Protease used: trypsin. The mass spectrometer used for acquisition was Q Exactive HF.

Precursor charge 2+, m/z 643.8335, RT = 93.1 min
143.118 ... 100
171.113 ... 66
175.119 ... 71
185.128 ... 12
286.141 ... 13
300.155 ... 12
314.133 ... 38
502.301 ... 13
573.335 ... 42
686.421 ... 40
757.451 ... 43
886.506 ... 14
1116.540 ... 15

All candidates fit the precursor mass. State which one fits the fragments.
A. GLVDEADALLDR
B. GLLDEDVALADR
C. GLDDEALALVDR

C, i.e. GLDDEALALVDR. Compare the matched b and y ions: 3 for A, 3 for B and 9 for C.

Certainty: firm
Marked peaks: 143.118 a2, 171.113 b2, 175.119 y1, 185.128 int(AL), 286.141 b3, 502.301 y4, 573.335 y5, 686.421 y6, 757.451 y7, 886.506 y8, 1116.540 y10